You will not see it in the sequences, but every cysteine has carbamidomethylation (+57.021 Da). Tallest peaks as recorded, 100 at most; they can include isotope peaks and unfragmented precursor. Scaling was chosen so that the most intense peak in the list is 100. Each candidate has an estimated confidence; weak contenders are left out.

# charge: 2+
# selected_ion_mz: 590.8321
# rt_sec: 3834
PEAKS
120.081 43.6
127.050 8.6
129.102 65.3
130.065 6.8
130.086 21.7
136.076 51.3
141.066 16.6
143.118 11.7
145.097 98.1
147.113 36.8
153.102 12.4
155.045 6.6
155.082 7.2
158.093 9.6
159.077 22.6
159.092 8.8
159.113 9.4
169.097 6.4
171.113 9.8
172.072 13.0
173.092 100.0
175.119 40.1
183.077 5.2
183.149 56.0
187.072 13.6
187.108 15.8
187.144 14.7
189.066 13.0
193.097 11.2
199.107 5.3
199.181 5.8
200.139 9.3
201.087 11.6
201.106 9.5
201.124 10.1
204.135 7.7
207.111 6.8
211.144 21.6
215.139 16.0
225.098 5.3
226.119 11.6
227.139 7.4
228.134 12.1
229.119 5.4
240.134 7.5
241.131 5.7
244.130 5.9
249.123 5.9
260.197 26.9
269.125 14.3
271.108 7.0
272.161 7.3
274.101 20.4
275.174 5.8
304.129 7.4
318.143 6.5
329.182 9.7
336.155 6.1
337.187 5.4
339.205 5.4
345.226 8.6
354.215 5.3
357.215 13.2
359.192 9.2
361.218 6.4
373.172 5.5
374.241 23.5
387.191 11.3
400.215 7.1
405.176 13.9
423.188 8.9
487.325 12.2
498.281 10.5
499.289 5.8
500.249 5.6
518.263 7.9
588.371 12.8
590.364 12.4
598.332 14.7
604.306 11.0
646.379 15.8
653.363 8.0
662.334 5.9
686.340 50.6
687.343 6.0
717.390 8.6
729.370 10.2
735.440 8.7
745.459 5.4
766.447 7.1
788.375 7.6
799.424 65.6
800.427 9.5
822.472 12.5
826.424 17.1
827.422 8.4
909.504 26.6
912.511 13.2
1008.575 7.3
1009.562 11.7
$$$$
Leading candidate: TAVSSFTLNIK
Certainty: confident, 99%
Runners-up: n/a
Molecular formula: C53H89N13O17 | Monoisotopic mass: 1179.6499 Da | Mass error: -0.2 ppm | Protein match: OmpA family protein (TDE_2028, Q73L37) | Residues: 802-812 | Taxon: Treponema denticola | Stretches of unproven order: T1-A2
Explained peaks: 120.081 imm. F, 129.102 y1-H2O, 130.086 y1-NH3, 145.097 a2, 147.113 y1, 155.082 b2-H2O, 173.092 b2, 260.197 y2, 272.161 b3, 318.143 int. SFT-H2O, 329.182 int. TLN, 336.155 int. SFT, 357.215 y3-NH3, 359.192 b4, 374.241 y3, 423.188 int. SSFT, 487.325 y4, 588.371 y5, 735.440 y6, 822.472 y7, 909.504 y8, 1008.575 y9

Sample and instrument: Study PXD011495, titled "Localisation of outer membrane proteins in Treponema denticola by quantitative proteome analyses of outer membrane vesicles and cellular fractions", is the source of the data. The sample under study is from Treponema denticola ATCC 35405. Label-free proteomics of Treponema denticola outer membrane vesicles and cellular fractions to localise outer membrane proteins and lipoproteins. Whole cell samples are compared with other fractions across replicates. Experimental condition: strain: ATCC 35405. The protease used was trypsin. Measured on Q Exactive.